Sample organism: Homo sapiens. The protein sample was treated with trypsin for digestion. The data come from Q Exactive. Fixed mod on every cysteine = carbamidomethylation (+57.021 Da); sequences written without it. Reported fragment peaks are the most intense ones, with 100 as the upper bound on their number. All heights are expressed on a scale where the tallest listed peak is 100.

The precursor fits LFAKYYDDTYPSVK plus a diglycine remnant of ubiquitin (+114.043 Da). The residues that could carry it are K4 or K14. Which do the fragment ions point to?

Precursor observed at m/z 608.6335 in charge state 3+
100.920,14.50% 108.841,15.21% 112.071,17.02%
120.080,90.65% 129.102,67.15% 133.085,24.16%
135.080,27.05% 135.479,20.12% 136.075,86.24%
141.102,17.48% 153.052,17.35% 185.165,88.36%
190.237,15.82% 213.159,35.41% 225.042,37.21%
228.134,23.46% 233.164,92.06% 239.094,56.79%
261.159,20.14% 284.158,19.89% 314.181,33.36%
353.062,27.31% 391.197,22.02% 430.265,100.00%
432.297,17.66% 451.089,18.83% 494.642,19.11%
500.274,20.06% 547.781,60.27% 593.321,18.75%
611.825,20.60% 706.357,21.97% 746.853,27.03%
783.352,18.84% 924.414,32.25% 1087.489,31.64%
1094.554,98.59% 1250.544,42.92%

Ion evidence (y_4 at 430.265, y_8 at 924.414 and y_10 at 1250.544) fits K4, not K14. The site is K4: LFAK(+114.04)YYDDTYPSVK.

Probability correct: 99%
Explained peaks: y_4 430.265, a_2 233.164, F immonium 120.080, Y immonium 136.075, y_1-H2O 129.102, y_10 1250.544, b_3-H2O 314.181, y_8 924.414, y_9 1087.489, y_11++ 746.853, b_2 261.159, internal-PSV 284.158, y_5 593.321